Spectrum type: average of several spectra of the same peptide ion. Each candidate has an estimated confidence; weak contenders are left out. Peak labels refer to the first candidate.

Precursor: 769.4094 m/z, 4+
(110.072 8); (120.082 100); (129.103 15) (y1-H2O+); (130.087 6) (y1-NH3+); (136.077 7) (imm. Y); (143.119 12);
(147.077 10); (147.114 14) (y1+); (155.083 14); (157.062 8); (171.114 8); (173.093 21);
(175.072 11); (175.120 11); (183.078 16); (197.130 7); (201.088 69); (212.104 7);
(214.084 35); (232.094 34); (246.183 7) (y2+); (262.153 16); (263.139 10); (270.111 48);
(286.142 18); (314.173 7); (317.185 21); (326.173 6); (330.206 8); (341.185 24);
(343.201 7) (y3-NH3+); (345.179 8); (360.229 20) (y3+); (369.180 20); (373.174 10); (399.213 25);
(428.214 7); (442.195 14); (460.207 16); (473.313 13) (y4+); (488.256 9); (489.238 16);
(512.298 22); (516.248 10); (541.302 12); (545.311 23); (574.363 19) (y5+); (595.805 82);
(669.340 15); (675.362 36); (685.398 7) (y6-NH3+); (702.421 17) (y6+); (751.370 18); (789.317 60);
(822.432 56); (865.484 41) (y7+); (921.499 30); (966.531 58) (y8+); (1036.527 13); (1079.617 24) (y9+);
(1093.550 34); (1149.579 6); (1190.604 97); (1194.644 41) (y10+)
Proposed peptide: E(-18.01)KPASTTLWLDVGRSSGLDLTYQTLNVK
Match confidence: 0.90
Close rivals: none close
Elemental formula: C137H220N36O44
Protein match: Cyclic di-GMP-binding protein (bcsB, P37652)
Residues: 183-210
Protein's organism: Escherichia coli
Stretches of unproven order: E1-L18

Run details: The sample material stems from Escherichia coli. Method used for fragmentation: HCD.